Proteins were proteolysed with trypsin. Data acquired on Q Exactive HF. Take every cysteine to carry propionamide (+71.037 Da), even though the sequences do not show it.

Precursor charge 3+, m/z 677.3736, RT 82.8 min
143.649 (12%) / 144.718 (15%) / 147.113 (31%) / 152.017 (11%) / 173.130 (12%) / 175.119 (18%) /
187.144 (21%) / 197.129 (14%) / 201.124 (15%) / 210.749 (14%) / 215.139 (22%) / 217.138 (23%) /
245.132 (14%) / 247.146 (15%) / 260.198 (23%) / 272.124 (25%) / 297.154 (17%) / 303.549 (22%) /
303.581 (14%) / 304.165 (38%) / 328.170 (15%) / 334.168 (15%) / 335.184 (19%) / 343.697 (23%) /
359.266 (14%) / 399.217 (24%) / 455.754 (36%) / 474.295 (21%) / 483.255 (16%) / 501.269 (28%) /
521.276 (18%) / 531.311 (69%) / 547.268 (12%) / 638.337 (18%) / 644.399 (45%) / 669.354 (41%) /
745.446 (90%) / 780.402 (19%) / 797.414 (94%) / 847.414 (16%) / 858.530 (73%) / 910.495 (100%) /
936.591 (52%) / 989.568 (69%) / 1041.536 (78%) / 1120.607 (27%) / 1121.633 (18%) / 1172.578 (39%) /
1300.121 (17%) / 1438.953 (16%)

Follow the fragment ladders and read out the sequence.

The precursor at m/z 677.3736, charge 3+, has a neutral mass of 2029.099 Da.

Reading from the C-terminal end, the y series starts at water plus a proton (19.018):
y1 147.113: +128.095 = K
y2 260.198: +113.085 = L/I
y3 359.266: +99.068 = V
y4 474.295: +115.029 = D
y5 531.311: +57.016 = G
y6 644.399: +113.088 = L/I
y7 745.446: +101.047 = T
y8 858.530: +113.084 = L/I
y9 989.568: +131.038 = M
y10 1120.607: +131.039 = M
The whole peptide (MH+) lies 909.50 above the last y ion, matching a gap (residues unknown)

Stepping through the b ions from the N-terminus, beginning from a proton (1.007):
b ion 501.269: +500.262 = a gap (residues unknown)
b ion 669.354: +168.085 = a gap, perhaps A + P
b ion 797.414: +128.060 = Q
b ion 910.495: +113.081 = L/I
b ion 1041.536: +131.041 = M
b ion 1172.578: +131.042 = M

Sequence with mass gaps: <gap 500.262><gap 168.085>QLMMLTLGDVLK. I and L are not distinguished.

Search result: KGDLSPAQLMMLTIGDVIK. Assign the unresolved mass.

- KGDLS: calculated 500.259, observed 500.262
- PA: calculated 168.090, observed 168.085
Its calculated mass is 2029.095 Da, and the precursor gives 2029.099.

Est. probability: 99%
Peak identities: 147.113 (y1) | 260.198 (y2) | 359.266 (y3) | 474.295 (y4) | 531.311 (y5) | 644.399 (y6) | 745.446 (y7) | 858.530 (y8) | 989.568 (y9) | 1120.607 (y10) | 501.269 (b5) | 669.354 (b7) | 335.184 (b7++) | 797.414 (b8) | 399.217 (b8++) | 910.495 (b9) | 455.754 (b9++) | 1041.536 (b10) | 521.276 (b10++) | 1172.578 (b11) | 483.255 (b5-H2O) | 780.402 (b8-NH3) | 173.130 (internal LS-CO) | 187.144 (internal LT-CO) | 197.129 (internal LT-H2O) | 201.124 (internal LS) | 215.139 (internal LT) | 217.138 (internal LM-CO) | 245.132 (internal LM) | 272.124 (internal GDV) | 297.154 (internal PAQ)